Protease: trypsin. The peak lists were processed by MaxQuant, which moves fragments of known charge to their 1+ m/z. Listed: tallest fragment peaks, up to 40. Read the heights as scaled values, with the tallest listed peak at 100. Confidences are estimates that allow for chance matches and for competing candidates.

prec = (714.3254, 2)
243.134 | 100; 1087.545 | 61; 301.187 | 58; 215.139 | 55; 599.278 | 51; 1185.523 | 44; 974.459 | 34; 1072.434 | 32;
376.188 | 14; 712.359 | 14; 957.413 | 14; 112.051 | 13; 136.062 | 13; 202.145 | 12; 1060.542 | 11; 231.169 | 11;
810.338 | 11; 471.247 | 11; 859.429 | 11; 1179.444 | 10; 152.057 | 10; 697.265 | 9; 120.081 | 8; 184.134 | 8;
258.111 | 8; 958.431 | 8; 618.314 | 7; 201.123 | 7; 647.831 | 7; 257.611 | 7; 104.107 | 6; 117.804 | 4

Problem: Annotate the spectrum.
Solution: 301.187 = y3, 697.265 = y6, 810.338 = y7, 957.413 = y8, 1072.434 = y9, 1185.523 = y10, 243.134 = b2, 471.247 = b4, 618.314 = b5, 599.278 = y6-H3PO4, 712.359 = y7-H3PO4, 859.429 = y8-H3PO4, 974.459 = y9-H3PO4, 1087.545 = y10-H3PO4, 215.139 = a2, 376.188 = internal LDF, 120.081 = imm(F)

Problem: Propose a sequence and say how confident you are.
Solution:
1. IELDFLNS(ph)DPGK [very strong]